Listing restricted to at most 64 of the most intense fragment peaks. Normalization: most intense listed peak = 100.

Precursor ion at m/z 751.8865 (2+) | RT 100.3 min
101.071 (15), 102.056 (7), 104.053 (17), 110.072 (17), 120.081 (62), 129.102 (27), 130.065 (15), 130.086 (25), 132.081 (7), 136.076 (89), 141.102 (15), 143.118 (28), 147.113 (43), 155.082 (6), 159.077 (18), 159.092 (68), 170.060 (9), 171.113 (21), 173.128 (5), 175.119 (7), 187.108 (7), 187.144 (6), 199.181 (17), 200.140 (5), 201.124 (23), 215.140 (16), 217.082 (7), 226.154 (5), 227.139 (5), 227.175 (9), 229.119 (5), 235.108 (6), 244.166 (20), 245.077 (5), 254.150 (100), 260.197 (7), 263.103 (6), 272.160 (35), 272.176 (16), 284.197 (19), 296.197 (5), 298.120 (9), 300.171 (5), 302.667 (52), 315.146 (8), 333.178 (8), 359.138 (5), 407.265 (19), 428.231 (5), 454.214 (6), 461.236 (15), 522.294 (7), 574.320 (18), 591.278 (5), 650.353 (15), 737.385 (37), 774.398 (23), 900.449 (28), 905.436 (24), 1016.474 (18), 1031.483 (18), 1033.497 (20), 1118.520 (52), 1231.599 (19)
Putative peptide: ASILSMYSGADFIK
Chance of being right: 0.99
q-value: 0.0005
Order taken from the database: A1-S2, G9-A10
Annotation:
101.071 15 none
102.056 7 none
104.053 17 imm. M
110.072 17 none
120.081 62 imm. F
129.102 27 y1-H2O
130.065 15 none
130.086 25 y1-NH3
132.081 7 none
136.076 89 imm. Y
141.102 15 none
143.118 28 none
147.113 43 y1
155.082 6 none
159.077 18 b2
159.092 68 none
170.060 9 none
171.113 21 none
173.128 5 int(SI-CO)
175.119 7 none
187.108 7 none
187.144 6 none
199.181 17 int(IL-CO)
200.140 5 none
201.124 23 int(SI)
215.140 16 none
217.082 7 none
226.154 5 none
227.139 5 none
227.175 9 int(IL)
229.119 5 none
235.108 6 int(DF-CO)
244.166 20 a3
245.077 5 none
254.150 100 b3-H2O
260.197 7 y2
263.103 6 int(DF)
272.160 35 b3
272.176 16 none
284.197 19 none
296.197 5 none
298.120 9 none
300.171 5 none
302.667 52 none
315.146 8 none
333.178 8 none
359.138 5 none
407.265 19 y3
428.231 5 none
454.214 6 none
461.236 15 none
522.294 7 y4
574.320 18 none
591.278 5 none
650.353 15 y6
737.385 37 y7
774.398 23 none
900.449 28 y8
905.436 24 none
1016.474 18 none
1031.483 18 y9
1033.497 20 none
1118.520 52 y10
1231.599 19 y11

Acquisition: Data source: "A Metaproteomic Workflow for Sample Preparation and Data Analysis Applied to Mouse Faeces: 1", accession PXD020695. Conditions of this sample: organism: mouse gut metagenome; material: faeces. Digested with trypsin. These are HCD spectra acquired on Q Exactive HF.